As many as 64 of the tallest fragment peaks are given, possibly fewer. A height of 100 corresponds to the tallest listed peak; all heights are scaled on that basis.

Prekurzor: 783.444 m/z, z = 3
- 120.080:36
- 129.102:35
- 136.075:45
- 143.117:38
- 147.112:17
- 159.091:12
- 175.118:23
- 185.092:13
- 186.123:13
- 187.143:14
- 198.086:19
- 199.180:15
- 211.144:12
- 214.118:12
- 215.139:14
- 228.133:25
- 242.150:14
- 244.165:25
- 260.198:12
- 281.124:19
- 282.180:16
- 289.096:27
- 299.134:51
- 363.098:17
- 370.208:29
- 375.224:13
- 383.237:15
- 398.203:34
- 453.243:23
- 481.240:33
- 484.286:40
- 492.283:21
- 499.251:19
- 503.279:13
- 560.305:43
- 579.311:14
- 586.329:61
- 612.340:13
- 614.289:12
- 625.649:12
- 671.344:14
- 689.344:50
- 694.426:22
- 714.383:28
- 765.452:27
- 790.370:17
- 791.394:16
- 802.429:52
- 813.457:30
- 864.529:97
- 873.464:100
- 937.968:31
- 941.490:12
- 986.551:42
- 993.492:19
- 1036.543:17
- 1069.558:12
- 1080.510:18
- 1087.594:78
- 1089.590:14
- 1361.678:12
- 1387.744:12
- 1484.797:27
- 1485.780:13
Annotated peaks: 147.112 is y1 +K, 260.198 is y2 +L, 375.224 is y3 +D, 503.279 is y4 +Q, 560.305 is y5 +G, 689.344 is y6 +E, 802.429 is y7 +L, 873.464 is y8 +A, 986.551 is y9 +I, 1087.594 is y10 +T, 1387.744 is y13 +SNV, 1484.797 is y14 +P, 228.133 is b2 +[Carbamidomethyl]-IG, 484.286 is b4 +KQ, 694.426 is b6 +PI, 765.452 is b7 +A, 383.237 is b7 2+, 864.529 is b8 +V, 129.102 is y1-H2O, 671.344 is y6-H2O, 1036.543 is b20-NH3 2+, 143.117 is a1, 185.092 is int(PS), 186.123 is int(GK), 187.143 is int(TI-CO), 211.144 is int(PI), 214.118 is int(NV), 215.139 is int(TI), 281.124 is int(PSN-H2O), 282.180 is int(PIA), 299.134 is int(PSN), 398.203 is int(VPSN), 499.251 is int(PSNVT)
Match: [Carbamidomethyl]-IGKQPIAVPSNVTIALEGQDLK [likely]
Observed mass: 2347.310 Da

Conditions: Biological source: Arabidopsis thaliana. The sample: genotype: PRR9:PRR9-GFP transgenic; material: seedlings; treatment: blue light 40 µmol m-2 s-1; time: 5 h blue light from ZT0 (ZT5); medium: MS medium with 3% sucrose; extract: GFP-Trap immunoprecipitation of PRR9-GFP, on-bead trypsin digest. enzyme=trypsin. Fragment spectra were generated by HCD and measured on Orbitrap Fusion Lumos.